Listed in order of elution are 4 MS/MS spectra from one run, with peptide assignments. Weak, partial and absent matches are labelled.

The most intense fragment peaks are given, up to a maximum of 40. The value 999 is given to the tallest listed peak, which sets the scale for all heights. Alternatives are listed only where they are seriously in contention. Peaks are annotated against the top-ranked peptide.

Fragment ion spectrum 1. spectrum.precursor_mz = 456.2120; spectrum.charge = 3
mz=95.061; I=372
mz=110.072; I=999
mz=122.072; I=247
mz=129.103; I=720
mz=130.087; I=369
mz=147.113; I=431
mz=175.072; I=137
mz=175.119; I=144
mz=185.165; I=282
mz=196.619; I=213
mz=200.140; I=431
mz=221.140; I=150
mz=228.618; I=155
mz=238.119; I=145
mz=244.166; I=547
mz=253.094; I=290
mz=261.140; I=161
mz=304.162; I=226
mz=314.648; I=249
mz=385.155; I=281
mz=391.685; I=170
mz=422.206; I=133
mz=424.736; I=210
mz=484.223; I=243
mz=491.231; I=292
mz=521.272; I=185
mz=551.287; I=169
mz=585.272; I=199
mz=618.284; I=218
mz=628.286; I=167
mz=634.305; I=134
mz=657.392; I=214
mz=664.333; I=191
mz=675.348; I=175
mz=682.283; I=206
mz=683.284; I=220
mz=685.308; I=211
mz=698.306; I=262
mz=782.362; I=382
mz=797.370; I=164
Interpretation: none found

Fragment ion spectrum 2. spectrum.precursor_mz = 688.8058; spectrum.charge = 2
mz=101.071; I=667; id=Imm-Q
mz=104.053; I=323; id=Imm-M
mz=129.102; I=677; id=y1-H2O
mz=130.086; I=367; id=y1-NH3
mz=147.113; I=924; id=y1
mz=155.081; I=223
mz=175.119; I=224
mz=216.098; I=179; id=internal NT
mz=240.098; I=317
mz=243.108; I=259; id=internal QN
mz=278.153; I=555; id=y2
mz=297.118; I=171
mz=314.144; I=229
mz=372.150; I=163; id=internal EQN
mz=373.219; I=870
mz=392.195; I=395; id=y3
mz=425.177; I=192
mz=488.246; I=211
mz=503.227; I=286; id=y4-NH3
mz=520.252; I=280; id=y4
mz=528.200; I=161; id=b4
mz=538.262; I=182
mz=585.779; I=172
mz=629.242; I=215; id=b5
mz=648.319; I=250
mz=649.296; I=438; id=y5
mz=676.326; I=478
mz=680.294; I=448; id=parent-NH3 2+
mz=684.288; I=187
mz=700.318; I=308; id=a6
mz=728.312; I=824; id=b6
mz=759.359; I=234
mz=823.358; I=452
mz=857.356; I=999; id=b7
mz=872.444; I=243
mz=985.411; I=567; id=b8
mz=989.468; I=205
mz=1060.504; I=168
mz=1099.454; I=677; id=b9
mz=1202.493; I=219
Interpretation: C(+39.99)RNNTVEQNMK (70%)

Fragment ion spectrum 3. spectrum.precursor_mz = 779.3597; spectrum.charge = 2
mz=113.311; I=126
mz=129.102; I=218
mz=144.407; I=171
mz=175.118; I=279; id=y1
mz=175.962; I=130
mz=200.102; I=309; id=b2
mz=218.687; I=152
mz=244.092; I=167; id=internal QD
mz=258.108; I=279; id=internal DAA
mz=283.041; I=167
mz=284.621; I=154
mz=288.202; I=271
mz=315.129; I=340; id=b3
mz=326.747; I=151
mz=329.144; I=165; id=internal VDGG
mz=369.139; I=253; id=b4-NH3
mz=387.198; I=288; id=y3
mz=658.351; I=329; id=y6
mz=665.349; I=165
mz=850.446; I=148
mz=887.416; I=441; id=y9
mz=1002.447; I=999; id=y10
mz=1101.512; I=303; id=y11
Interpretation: AQDAAVDGGDASLPDR (99%)

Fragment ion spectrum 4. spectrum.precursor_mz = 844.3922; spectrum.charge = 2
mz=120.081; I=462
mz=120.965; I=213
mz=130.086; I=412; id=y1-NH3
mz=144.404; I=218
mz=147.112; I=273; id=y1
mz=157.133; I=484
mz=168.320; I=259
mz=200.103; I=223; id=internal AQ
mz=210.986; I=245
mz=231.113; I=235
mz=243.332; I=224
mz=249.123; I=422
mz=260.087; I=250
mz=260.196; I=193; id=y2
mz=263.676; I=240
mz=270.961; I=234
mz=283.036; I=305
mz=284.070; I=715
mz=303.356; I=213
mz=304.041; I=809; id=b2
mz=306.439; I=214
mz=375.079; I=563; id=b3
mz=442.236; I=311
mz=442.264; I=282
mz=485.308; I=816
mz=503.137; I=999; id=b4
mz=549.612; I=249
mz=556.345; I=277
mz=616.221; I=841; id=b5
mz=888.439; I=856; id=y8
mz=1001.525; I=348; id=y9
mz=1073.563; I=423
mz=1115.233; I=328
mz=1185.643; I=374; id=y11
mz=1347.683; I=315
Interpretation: C(+39.99)C(+57.02)AQLALGNDNEVLK (90%)

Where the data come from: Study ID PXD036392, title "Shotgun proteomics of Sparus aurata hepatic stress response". The sample originates from Sparus aurata. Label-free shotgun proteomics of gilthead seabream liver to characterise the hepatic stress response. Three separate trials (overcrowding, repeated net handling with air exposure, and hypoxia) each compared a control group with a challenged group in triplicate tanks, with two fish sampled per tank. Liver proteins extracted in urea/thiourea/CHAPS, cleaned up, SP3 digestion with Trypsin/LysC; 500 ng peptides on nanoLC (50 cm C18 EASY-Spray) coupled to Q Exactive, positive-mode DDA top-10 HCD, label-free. The proteins underwent trypsin digestion. Note that the instrument was Q Exactive.